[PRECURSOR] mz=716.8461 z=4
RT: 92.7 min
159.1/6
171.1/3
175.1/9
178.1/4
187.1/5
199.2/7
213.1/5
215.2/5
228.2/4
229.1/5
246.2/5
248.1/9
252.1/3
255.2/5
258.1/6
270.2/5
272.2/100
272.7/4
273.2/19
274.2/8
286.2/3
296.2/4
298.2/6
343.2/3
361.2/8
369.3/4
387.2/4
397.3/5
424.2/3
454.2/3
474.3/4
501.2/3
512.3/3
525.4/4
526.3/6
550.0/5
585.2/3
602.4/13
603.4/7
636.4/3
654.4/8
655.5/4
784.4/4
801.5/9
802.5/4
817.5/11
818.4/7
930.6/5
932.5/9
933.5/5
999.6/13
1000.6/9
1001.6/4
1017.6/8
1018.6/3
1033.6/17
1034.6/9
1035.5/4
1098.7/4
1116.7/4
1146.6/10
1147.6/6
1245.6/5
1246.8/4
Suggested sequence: TPVVQEFESVELSC[Carbamidomethyl]IITDSQTNDPR
Match probability: 99%
Competing matches: -
Formula: C121H194N32O46S | Mass error: +0.3 ppm | Bonds covered: 19 of 24 | Observed mass: 2863.355 Da
Explained peaks:
159.1/6 (?)
171.1/3 (?)
175.1/9 (y_1)
178.1/4 (?)
187.1/5 (?)
199.2/7 (b_2)
213.1/5 (?)
215.2/5 (?)
228.2/4 (?)
229.1/5 (?)
246.2/5 (?)
248.1/9 (?)
252.1/3 (?)
255.2/5 (?)
258.1/6 (?)
270.2/5 (?)
272.2/100 (y_2)
272.7/4 (?)
273.2/19 (?)
274.2/8 (?)
286.2/3 (?)
296.2/4 (?)
298.2/6 (b_3)
343.2/3 (?)
361.2/8 (?)
369.3/4 (?)
387.2/4 (y_3)
397.3/5 (b_4)
424.2/3 (?)
454.2/3 (?)
474.3/4 (?)
501.2/3 (y_4)
512.3/3 (?)
525.4/4 (b_5)
526.3/6 (?)
550.0/5 (?)
585.2/3 (?)
602.4/13 (y_5)
603.4/7 (?)
636.4/3 (?)
654.4/8 (b_6)
655.5/4 (b_6 isotope)
784.4/4 (b_7-NH3)
801.5/9 (b_7)
802.5/4 (b_7 isotope)
817.5/11 (y_7)
818.4/7 (y_7 isotope)
930.6/5 (b_8)
932.5/9 (y_8)
933.5/5 (y_8 isotope)
999.6/13 (b_9-H2O)
1000.6/9 (?)
1001.6/4 (?)
1017.6/8 (b_9)
1018.6/3 (b_9 isotope)
1033.6/17 (y_9)
1034.6/9 (y_9 isotope)
1035.5/4 (?)
1098.7/4 (b_10-H2O)
1116.7/4 (b_10)
1146.6/10 (y_10)
1147.6/6 (y_10 isotope)
1245.6/5 (b_11)
1246.8/4 (b_11 isotope)

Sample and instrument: Peptides were generated by digestion with trypsin. For these spectra the fragmentation method was HCD. The fragment scans are low resolution (about ±0.5 m/z).